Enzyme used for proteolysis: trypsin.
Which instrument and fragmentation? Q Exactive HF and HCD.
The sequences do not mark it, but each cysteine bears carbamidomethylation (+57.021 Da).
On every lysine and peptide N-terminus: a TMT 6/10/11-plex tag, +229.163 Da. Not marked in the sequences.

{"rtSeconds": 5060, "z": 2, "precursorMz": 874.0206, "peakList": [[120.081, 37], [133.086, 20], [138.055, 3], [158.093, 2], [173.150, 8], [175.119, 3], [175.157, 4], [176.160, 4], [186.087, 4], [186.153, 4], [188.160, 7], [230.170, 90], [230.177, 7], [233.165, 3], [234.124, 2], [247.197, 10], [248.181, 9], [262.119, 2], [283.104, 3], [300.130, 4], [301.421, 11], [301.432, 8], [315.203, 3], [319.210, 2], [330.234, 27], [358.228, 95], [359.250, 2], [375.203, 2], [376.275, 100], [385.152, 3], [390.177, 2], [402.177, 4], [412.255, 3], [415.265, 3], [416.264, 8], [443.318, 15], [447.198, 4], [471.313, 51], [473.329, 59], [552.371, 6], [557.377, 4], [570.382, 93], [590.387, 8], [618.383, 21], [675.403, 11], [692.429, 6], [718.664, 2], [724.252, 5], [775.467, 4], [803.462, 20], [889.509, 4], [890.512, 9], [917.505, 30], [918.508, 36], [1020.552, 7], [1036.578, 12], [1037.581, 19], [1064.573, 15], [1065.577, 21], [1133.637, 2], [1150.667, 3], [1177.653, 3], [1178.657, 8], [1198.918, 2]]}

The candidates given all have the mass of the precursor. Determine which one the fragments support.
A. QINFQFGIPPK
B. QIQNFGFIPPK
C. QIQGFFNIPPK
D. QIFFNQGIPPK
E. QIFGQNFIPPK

QIFGQNFIPPK, choice E. Series b and y, matched ions: 7 for A, 8 for B, 8 for C, 8 for D and 11 for E.

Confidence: 0.99
Marked peaks:
y1 +K: 376.28
y2 +P: 473.33
y3 +P: 570.38
b1 +Q: 358.23
b2 +I: 471.31
b3 +F: 618.38
b4 +G: 675.40
b5 +Q: 803.46
b6 +N: 917.51
b7 +F: 1064.57
b8 +I: 1177.65
y1-NH3: 359.25
y3-H2O: 552.37
a1: 330.23
a2: 443.32
a3: 590.39
a5: 775.47
a6: 889.51
a7: 1036.58
GQ-CO internal: 158.09
GQ internal: 186.09
NF-CO internal: 234.12
NF internal: 262.12
GQN internal: 300.13
NFI internal: 375.20
QNF internal: 390.18
FGQN internal: 447.20
F immonium: 120.08
whole tag: 230.17